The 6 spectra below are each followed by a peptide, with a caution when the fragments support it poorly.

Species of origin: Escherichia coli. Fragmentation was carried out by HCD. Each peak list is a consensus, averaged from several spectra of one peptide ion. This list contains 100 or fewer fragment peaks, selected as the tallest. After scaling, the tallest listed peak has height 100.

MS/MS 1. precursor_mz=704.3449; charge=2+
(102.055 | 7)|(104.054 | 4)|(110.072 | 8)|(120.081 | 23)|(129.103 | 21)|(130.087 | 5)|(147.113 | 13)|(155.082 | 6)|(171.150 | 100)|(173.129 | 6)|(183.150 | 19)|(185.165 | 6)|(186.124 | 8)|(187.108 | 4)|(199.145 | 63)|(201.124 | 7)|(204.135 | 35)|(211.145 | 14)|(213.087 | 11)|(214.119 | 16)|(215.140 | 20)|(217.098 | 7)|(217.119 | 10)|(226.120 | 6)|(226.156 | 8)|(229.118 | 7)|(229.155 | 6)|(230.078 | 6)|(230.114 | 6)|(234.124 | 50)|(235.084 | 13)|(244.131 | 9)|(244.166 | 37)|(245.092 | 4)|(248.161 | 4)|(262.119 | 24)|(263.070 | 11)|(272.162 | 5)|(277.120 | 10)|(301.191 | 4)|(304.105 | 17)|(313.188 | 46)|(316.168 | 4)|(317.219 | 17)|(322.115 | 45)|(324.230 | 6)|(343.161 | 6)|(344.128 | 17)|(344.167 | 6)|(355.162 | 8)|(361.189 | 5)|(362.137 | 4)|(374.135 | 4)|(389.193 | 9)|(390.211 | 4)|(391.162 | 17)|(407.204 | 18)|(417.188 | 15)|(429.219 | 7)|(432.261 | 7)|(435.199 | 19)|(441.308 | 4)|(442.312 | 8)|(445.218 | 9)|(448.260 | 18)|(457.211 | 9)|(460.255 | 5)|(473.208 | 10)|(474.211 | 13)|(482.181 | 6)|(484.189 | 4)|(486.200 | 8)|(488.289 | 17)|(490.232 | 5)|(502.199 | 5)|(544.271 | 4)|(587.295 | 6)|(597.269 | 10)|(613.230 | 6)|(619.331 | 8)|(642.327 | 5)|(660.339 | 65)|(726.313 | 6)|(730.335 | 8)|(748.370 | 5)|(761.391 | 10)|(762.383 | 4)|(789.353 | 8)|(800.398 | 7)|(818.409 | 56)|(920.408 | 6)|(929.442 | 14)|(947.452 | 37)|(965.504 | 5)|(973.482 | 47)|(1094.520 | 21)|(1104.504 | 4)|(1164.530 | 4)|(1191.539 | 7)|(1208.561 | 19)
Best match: VVN[Deamidated]FEGTPDMIGK (99%)
Cleavages seen: 10 of 12
What each peak is: 102.055 = immonium E, 104.054 = immonium M, 120.081 = immonium F, 129.103 = y1-H2O, 130.087 = y1-NH3, 147.113 = y1, 171.150 = a2, 186.124 = y2-H2O, 187.108 = y2-NH3, 199.145 = b2, 204.135 = y2, 317.219 = y3, 344.128 = internal PDM, 417.188 = internal DMIG, 448.260 = y4, 457.211 = internal PDMI, 642.327 = y6-H2O, 660.339 = y6, 730.335 = b7-H2O, 761.391 = y7, 762.383 = y7 13C, 800.398 = y8-H2O, 818.409 = y8, 929.442 = y9-H2O, 947.452 = y9, 1094.520 = y10, 1191.539 = y11-H2O

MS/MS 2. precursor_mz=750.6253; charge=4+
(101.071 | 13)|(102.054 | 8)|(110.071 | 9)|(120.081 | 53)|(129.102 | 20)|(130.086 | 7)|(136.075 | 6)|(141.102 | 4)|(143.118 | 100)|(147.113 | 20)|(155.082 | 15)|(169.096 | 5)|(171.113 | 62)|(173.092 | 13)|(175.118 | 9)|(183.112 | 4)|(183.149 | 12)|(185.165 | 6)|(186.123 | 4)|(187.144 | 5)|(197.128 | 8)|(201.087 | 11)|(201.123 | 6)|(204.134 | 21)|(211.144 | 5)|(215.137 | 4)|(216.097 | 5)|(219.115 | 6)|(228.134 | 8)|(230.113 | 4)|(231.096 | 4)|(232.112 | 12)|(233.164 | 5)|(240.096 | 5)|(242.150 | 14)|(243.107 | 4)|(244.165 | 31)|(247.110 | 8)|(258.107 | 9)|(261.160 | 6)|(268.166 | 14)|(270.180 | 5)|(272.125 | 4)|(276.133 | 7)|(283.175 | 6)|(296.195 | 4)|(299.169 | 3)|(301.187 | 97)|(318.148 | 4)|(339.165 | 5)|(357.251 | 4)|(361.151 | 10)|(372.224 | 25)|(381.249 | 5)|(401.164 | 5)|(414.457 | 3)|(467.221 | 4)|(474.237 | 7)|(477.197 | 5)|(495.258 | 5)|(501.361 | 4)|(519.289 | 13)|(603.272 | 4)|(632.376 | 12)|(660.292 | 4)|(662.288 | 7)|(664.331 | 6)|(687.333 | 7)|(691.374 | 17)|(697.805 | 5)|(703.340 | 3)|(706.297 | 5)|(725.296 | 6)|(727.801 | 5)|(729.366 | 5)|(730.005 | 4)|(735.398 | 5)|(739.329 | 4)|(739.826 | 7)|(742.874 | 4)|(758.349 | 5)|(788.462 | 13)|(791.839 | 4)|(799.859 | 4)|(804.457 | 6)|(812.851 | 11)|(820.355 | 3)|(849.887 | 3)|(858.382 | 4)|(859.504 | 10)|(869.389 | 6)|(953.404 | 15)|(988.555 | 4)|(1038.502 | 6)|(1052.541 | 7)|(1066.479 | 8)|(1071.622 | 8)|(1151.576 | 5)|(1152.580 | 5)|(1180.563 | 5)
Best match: AVAEGANM[Oxidation]PTTIEATELFQQAGVLFAPGK with a sodium ion in place of a proton (+21.982 Da); the site is not settled (90%)
What each peak is: 101.071 = immonium Q, 102.054 = immonium E, 120.081 = immonium F, 129.102 = y1-H2O, 130.086 = y1-NH3, 141.102 = internal AP-CO, 143.118 = a2, 147.113 = y1, 155.082 = internal PG, 169.096 = internal AP, 171.113 = b2, 173.092 = internal AT, 186.123 = y2-H2O, 187.144 = internal TI-CO, 197.128 = internal TI-H2O, 201.087 = internal EA, 204.134 = y2, 215.137 = internal TI, 219.115 = internal FA, 228.134 = internal AGV, 231.096 = internal TE, 233.164 = internal LF-CO, 242.150 = b3, 243.107 = internal GAN, 261.160 = internal LF, 270.180 = internal GVL, 276.133 = internal FQ, 283.175 = y3-H2O, 301.187 = y3, 372.224 = y4, 519.289 = y5, 632.376 = y6, 788.462 = y8, 859.504 = y9, 1052.541 = y20-NH3++

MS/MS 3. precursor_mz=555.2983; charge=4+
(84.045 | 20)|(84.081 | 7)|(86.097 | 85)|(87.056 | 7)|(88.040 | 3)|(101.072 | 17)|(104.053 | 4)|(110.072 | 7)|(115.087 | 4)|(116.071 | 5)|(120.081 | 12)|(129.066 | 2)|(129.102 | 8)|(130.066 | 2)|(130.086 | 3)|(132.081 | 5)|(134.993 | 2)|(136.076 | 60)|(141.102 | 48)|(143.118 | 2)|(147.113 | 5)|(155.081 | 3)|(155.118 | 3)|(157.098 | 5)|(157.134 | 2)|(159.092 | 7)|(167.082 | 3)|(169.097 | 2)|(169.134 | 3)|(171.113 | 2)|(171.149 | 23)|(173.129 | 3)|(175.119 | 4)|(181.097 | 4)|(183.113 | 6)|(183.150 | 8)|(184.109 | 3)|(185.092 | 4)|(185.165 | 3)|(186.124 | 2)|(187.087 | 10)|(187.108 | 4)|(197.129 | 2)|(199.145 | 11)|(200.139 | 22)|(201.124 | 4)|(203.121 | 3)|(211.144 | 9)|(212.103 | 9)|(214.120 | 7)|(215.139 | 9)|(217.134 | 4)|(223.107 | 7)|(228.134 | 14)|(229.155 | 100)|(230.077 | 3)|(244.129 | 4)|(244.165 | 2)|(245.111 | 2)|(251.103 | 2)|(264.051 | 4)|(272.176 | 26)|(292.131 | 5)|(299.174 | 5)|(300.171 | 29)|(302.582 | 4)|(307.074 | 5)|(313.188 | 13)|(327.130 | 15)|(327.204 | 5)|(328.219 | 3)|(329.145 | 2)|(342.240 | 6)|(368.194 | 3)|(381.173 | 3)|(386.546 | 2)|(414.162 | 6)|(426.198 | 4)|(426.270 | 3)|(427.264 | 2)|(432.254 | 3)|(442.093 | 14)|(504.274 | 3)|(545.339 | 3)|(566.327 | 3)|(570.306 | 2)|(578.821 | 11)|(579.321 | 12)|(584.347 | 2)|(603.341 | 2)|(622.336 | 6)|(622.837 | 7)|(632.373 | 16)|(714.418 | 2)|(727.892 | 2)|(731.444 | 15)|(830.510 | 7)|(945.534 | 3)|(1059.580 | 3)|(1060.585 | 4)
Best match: VVNIASYQVSPN[Deamidated]DVVSIREK (50%); alternatively VVNIASYQ[Deamidated]VSPNDVVSIREK (50%)
The doubt is over which residue is modified.
What each peak is, assuming the first: 84.045 = immonium E-H2O, 84.081 = immonium K-NH3, 86.097 = immonium L/I, 87.056 = immonium N, 88.040 = immonium D, 101.072 = immonium Q, 129.102 = y1-H2O, 130.066 = y2-NH3++, 130.086 = y1-NH3, 136.076 = immonium Y, 147.113 = y1, 171.149 = a2, 199.145 = b2, 299.174 = internal NIA, 313.188 = b3, 327.204 = internal VNI, 386.546 = y10+++, 426.270 = b4, 432.254 = y3, 545.339 = y4, 566.327 = b6-H2O, 570.306 = y10-H2O++, 579.321 = y10++, 584.347 = b6, 622.837 = y11++, 632.373 = y5, 714.418 = y6-NH3, 727.892 = y13-NH3++, 731.444 = y6, 830.510 = y7, 945.534 = y8, 1060.585 = y9

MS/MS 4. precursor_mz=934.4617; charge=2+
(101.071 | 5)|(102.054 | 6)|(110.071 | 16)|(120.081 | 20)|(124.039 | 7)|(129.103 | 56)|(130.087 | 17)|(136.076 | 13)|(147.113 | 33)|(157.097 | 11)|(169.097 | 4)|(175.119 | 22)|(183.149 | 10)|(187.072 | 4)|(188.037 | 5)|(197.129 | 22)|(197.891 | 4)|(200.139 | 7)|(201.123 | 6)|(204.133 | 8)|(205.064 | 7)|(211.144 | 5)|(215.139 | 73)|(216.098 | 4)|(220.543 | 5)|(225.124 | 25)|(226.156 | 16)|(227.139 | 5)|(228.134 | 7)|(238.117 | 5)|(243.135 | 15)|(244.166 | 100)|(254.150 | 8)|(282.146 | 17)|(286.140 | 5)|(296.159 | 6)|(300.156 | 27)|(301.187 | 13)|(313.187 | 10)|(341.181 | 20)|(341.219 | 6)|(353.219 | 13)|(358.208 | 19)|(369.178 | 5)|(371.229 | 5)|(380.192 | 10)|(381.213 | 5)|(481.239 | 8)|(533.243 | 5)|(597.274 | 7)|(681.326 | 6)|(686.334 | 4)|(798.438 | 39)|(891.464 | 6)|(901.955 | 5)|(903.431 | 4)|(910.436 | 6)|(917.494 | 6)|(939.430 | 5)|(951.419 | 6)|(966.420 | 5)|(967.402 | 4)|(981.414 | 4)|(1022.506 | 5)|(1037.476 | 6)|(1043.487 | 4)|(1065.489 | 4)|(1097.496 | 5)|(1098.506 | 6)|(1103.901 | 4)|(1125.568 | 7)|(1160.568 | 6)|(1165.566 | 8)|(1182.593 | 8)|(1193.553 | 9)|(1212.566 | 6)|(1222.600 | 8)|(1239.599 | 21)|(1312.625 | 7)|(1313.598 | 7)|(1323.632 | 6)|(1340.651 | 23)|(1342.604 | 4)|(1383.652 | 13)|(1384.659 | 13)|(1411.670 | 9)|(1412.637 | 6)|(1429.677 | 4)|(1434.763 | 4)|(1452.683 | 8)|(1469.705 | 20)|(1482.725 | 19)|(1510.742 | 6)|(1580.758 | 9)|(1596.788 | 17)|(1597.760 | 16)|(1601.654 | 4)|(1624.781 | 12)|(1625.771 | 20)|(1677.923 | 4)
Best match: EIGVETGGSNVQFAVNPK with a sodium ion in place of a proton (+21.982 Da) (unlocalised) (99%)
What each peak is: 101.071 = immonium Q, 102.054 = a1, 120.081 = immonium F, 169.097 = y1, 215.139 = a2, 216.098 = internal TGG, 225.124 = b2-H2O, 243.135 = b2, 282.146 = b3-H2O, 286.140 = internal GVE, 300.156 = b3, 380.192 = y3, 381.213 = b4-H2O, 686.334 = b7, 1043.487 = b11, 1125.568 = y10, 1165.566 = y11-NH3, 1182.593 = y11, 1222.600 = y12-NH3, 1239.599 = y12, 1323.632 = y13-NH3, 1340.651 = y13, 1452.683 = y14-NH3, 1469.705 = y14, 1625.771 = y16

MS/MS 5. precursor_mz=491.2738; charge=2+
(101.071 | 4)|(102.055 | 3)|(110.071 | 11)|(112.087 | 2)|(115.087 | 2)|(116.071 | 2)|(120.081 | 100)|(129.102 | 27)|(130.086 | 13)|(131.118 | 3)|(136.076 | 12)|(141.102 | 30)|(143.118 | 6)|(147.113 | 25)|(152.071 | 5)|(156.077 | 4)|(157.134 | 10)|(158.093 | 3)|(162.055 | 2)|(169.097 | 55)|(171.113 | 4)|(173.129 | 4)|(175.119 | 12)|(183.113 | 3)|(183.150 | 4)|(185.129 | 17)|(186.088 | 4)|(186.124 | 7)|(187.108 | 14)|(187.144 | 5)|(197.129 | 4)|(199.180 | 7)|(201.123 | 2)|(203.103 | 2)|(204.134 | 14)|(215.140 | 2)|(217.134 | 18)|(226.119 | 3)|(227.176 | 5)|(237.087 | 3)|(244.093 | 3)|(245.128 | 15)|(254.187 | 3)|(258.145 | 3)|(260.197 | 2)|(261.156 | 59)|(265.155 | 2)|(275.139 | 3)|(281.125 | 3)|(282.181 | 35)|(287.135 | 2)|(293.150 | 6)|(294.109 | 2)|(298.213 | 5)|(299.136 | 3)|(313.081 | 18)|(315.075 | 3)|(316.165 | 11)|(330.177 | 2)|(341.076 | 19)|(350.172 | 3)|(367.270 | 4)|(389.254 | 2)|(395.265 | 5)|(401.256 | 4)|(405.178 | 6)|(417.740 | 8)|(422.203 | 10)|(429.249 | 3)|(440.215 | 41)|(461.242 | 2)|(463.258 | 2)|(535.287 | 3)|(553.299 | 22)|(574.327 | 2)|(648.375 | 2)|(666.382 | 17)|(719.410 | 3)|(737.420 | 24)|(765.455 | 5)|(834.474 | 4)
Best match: FPAIIY[Oxidation]GGK (99%)
Cleavages seen: 8 of 8
What each peak is: 120.081 = immonium F, 129.102 = y1-H2O, 130.086 = y1-NH3, 136.076 = immonium Y, 141.102 = internal PA-CO, 147.113 = y1, 157.134 = internal AI-CO, 169.097 = internal PA, 185.129 = internal AI, 186.124 = y2-H2O, 187.108 = y2-NH3, 199.180 = internal II-CO, 204.134 = y2, 217.134 = a2, 227.176 = internal II, 237.087 = internal Y[Oxidation]G, 245.128 = b2, 261.156 = y3, 265.155 = internal IY[Oxidation]-CO, 282.181 = internal PAI, 293.150 = internal IY[Oxidation], 294.109 = internal Y[Oxidation]GG, 298.213 = internal AII, 316.165 = b3, 350.172 = internal IY[Oxidation]G, 395.265 = internal PAII, 401.256 = a4, 417.740 = y8++, 422.203 = y4-H2O, 429.249 = b4, 440.215 = y4, 463.258 = internal IIY[Oxidation]G, 553.299 = y5, 574.327 = internal PAIIY[Oxidation], 666.382 = y6, 737.420 = y7, 834.474 = y8

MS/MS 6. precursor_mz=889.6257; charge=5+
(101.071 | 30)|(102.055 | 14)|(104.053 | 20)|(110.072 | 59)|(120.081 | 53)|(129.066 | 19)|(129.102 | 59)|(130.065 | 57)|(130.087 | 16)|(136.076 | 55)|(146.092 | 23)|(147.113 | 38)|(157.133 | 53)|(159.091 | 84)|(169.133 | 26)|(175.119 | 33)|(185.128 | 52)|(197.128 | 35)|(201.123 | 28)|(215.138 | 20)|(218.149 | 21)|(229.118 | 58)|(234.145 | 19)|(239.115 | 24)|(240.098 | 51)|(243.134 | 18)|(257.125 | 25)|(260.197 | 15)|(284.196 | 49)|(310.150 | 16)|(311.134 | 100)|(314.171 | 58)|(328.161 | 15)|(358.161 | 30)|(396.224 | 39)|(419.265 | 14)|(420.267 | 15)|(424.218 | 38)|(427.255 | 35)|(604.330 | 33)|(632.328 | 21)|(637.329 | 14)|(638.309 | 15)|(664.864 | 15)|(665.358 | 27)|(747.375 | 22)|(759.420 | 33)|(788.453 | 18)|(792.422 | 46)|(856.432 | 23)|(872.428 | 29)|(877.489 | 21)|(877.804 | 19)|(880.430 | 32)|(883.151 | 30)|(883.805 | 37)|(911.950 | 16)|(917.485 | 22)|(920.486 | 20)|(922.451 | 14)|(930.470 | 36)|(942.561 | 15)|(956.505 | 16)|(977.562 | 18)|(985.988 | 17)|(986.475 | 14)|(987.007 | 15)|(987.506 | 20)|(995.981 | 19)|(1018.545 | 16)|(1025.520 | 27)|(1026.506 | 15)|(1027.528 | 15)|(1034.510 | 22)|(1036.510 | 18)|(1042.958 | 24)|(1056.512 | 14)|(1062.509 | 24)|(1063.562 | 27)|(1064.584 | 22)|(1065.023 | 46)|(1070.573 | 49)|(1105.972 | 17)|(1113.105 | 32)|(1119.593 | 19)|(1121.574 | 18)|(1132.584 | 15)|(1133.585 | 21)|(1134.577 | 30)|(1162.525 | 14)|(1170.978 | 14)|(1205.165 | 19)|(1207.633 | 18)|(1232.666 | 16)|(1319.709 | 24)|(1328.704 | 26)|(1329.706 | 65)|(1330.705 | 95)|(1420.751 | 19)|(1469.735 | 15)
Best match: WQVSHGPFESYDHLGETN[Deamidated]WSLLVQAVNHWHEPTAALMR (45%); alternatively WQVSHGPFESYDHLGETNWSLLVQAVN[Deamidated]HWHEPTAALMR (15%)
The doubt is over which residue is modified.
What each peak is, assuming the first: 101.071 = immonium Q, 102.055 = immonium E, 104.053 = immonium M, 110.072 = immonium H, 120.081 = immonium F, 136.076 = immonium Y, 159.091 = immonium W, 175.119 = y1, 638.309 = b5, 759.420 = y7, 872.428 = y15-NH3++, 930.470 = y16++, 987.007 = y17++, 987.506 = y17++ 13C, 1025.520 = y9, 1026.506 = y9 13C